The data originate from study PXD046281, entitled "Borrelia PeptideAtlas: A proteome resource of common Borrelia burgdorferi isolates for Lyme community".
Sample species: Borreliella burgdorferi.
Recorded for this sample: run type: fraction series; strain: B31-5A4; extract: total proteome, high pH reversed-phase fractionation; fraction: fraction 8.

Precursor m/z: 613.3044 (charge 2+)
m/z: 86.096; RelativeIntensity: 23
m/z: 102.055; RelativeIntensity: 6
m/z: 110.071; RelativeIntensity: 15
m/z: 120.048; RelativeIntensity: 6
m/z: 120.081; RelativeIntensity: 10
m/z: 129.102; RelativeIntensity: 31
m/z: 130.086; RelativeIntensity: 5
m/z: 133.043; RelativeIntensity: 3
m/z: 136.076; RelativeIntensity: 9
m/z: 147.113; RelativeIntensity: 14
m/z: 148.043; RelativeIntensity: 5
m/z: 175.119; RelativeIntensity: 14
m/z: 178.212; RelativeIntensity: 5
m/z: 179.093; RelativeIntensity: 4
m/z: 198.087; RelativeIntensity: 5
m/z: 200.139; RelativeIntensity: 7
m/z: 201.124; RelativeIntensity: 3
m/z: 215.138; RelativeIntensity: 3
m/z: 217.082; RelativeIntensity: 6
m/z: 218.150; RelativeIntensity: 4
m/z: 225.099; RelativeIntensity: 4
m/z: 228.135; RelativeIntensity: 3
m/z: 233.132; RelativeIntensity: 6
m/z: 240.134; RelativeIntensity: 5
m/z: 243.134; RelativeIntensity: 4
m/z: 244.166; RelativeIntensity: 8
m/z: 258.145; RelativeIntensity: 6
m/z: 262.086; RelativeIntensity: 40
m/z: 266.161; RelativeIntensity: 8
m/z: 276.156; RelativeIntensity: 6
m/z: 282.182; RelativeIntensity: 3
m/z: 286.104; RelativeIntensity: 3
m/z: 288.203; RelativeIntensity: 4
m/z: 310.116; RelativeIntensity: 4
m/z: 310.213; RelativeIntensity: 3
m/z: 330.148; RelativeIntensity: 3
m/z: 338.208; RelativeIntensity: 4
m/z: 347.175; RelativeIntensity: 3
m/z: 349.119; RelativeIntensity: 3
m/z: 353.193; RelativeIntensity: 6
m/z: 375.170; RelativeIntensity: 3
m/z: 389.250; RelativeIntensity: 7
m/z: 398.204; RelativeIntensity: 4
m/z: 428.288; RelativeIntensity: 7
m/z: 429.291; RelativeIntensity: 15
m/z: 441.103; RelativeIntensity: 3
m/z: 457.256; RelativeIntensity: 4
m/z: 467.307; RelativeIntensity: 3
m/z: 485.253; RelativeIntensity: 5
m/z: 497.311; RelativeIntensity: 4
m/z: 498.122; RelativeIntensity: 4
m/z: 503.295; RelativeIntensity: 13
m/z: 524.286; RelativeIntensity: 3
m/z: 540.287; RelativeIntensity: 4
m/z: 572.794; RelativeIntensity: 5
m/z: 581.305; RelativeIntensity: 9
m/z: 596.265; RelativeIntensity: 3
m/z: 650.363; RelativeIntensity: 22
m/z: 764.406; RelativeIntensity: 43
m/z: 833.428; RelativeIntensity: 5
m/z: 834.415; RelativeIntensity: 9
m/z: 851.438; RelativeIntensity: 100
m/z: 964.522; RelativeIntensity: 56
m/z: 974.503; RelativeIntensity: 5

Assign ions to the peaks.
{"y1": 175.119, "y2": 288.203, "y3": 389.250, "y4": 503.295, "y5": 650.363, "y6": 764.406, "y7": 851.438, "y8": 964.522, "b3": 262.086, "b4": 375.170, "y7-H2O": 833.428, "y7-NH3": 834.415, "b3-CH4SO": 198.087, "b5-CH4SO": 398.204, "a4": 347.175, "prec-CH4SO++": 581.305, "internal LS": 201.124, "internal TI": 215.138, "imm L/I": 86.096, "imm F": 120.081}

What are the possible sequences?
#1 GGM(ox)LSNFNTIR (99%)

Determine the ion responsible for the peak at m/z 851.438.
That's y7 at m/z 851.438, in other words the last 7 residues (SNFNTIR), charge 1+.

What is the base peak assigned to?
The peak at m/z 851.438 comes from y7, that is, the last 7 residues (SNFNTIR), charge 1+.

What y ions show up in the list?
y1, y2, y3, y4, y5, y6, y7 and y8.